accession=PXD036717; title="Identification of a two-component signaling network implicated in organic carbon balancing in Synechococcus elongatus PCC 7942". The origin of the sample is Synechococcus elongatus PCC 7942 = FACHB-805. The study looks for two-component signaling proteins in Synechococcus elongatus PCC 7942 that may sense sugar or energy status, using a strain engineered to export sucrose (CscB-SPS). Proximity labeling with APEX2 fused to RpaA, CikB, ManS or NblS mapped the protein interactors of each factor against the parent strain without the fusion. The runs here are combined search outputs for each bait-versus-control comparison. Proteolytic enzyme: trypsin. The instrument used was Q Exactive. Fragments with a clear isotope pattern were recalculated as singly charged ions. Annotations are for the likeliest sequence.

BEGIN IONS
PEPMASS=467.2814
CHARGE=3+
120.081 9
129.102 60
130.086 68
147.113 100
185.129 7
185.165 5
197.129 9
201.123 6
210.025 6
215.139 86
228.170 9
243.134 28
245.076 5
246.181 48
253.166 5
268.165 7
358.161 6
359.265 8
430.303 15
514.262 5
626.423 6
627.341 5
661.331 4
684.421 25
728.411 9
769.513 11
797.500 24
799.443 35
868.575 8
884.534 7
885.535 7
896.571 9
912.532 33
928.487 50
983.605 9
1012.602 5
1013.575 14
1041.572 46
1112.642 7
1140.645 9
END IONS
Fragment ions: 147.113 is y1 +K; 246.181 is y2 +V; 359.265 is y3 +L; 430.303 is y4 +A; 626.423 is y6 +PV; 243.134 is b2 +LE; 358.161 is b3 +D; 627.341 is b5 +IR; 1041.572 is b9; 129.102 is y1-H2O; 130.086 is y1-NH3; 228.170 is y2-H2O; 215.139 is a2; 1013.575 is a9; 185.129 is internal AL; 197.129 is internal PV; 245.076 is internal ED; 268.165 is internal PVA; 514.262 is internal EDIR; 120.081 is F immonium
First choice: LEDIRFPVALVK
Posterior probability: 99%
Modified residues: none
Chemical formula: C66H110N16O17
Theoretical neutral mass: 1398.8235 Da
Mass error: -0.8 ppm
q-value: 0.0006
Neutral mass: 1398.822 Da
Residues whose order the peaks leave open: L1-E2, I4-R5, P7-V8